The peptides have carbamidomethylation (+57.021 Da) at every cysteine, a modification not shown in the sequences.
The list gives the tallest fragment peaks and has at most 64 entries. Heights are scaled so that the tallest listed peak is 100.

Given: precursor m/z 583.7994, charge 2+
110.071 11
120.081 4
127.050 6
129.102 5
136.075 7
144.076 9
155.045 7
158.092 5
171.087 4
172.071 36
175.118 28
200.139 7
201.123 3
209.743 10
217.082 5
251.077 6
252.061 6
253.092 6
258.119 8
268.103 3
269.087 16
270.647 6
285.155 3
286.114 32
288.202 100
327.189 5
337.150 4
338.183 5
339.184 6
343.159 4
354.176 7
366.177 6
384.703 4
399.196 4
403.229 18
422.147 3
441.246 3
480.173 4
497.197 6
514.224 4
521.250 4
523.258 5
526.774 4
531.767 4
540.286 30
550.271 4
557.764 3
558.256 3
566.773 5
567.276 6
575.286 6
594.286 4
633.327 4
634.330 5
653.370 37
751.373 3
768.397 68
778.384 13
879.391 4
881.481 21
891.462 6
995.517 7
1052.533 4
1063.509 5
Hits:
1) NGNIDLHDLR 99%
Chemical formula: C48H79N17O17; Theoretical neutral mass: 1165.5840 Da; Intensity explained: 76%; Backbone bonds with an ion: 9 of 9; Order not fixed by the main ion series: none
Annotation:
- imm(H), 110.071
- a2, 144.076
- b2-NH3, 155.045
- y1-NH3, 158.092
- b2, 172.071
- y1, 175.118
- int(HD), 253.092
- a3, 258.119
- b3-H2O, 268.103
- b3-NH3, 269.087
- int(GNI), 285.155
- b3, 286.114
- y2, 288.202
- y5 2+, 327.189
- int(NID), 343.159
- int(DLH), 366.177
- y6 2+, 384.703
- b4, 399.196
- y3, 403.229
- y7 2+, 441.246
- b5-NH3, 497.197
- b5, 514.224
- y4-NH3, 523.258
- y9 2+, 526.774
- y4, 540.286
- prec-NH3 2+, 575.286
- y5, 653.370
- y6-NH3, 751.373
- y6, 768.397
- b8, 879.391
- y7, 881.481
- y8, 995.517
- y9, 1052.533

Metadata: The proteins were cleaved with trypsin. Which instrument? Q Exactive HF-X.